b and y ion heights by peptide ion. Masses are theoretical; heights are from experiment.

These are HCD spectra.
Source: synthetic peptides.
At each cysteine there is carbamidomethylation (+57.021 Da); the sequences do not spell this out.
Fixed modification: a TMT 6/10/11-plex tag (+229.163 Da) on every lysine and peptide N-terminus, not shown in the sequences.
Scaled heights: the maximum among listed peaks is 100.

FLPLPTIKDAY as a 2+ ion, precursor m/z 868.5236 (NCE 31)
377.239 63 b1
490.323 100 b2
518.797 3 y7(2+)
587.375 5 b3
623.866 2 y9(2+)
680.408 4 y10(2+)
684.955 9 b8(2+)
700.460 21 b4
725.403 10 y4
742.468 37 b9(2+)
777.987 13 b10(2+)
838.487 4 y5
898.560 2 b6
1011.644 3 b7
1036.588 31 y7
1149.672 2 y8
1246.724 43 y9
1359.808 5 y10

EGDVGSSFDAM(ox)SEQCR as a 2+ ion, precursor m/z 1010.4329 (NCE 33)
175.119 15 y1
335.150 4 y2
359.213 24 b1
416.234 7 b2
463.208 18 y3
531.261 100 b3
592.251 8 y4
630.330 20 b4
679.283 9 y5
774.383 11 b6
861.415 6 b7
897.355 25 y7
1008.484 6 b8
1012.382 2 y8
1123.510 48 b9
1159.451 2 y9
1194.548 8 b10
1341.583 3 b11
1390.536 3 y12
1489.605 6 y13

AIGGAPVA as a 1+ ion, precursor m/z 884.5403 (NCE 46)
189.123 2 y2
286.176 11 y3
301.207 100 b1
414.291 33 b2
471.313 38 b3
528.334 92 b4
599.371 36 b5
696.424 3 b6
795.493 2 b7